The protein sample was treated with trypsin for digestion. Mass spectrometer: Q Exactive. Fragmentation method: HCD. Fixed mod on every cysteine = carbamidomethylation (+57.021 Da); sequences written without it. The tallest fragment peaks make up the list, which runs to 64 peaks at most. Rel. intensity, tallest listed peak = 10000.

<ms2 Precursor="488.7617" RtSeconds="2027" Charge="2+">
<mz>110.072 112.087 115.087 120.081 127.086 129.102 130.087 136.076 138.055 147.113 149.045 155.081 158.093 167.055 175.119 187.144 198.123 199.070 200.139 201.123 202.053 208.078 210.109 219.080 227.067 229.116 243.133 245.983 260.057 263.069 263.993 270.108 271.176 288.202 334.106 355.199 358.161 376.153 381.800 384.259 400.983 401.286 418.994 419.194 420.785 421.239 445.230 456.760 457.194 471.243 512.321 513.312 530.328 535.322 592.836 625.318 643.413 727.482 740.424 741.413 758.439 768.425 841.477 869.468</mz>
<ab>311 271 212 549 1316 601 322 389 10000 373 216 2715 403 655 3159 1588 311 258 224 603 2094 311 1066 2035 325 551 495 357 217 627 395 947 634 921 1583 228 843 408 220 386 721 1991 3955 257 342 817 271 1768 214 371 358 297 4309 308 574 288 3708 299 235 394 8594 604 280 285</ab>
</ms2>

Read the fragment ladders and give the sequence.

The precursor m/z of 488.7617 at charge 2+ translates to a neutral mass of 975.509 Da.

y ladder, read from the C-terminal end, beginning with water plus a proton (19.018):
y1 175.119: +156.101 = R
y2 288.202: +113.083 = L/I
y3 401.286: +113.084 = L/I
y4 530.328: +129.042 = E
y5 643.413: +113.085 = L/I
y6 758.439: +115.026 = D
Interval from the last y ion to the full peptide (MH+): 218.08 = possibly A + M(+15.99), or M + S

b-ion ladder, read starting at the N-terminus, from a single proton (1.007):
b2 219.080: +218.073 = possibly A + M(+15.99), or M + S
b3 334.106: +115.026 = D

The steps fix (218.073 Da)DLELLR, where a mass stands for residues that they leave open. Each L may be isoleucine.

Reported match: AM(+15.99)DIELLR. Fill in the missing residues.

218.073 Da is AM(+15.99), whose residues add up to 218.073.
Peptide mass: 975.506 Da (calculated).

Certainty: high, 99%
Peaks accounted for: imm(R-NH3) (112.087); b2-CH4SO (155.081); y1-NH3 (158.093); y1 (175.119); int DI-CO (201.123); b2 (219.080); int DI (229.116); int IE (243.133); int M(+15.99)D (263.069); b3-CH4SO (270.108); y2-NH3 (271.176); y2 (288.202); b3 (334.106); int DIE (358.161); int M(+15.99)DI (376.153); y3-NH3 (384.259); y3 (401.286); prec-CH4SO²⁺ (456.760); int DIEL (471.243); y4-H2O (512.321); y4 (530.328); b6-CH4SO (625.318); y5 (643.413); y6-H2O (740.424); y6-NH3 (741.413); y6 (758.439); y7-CH4SO (841.477)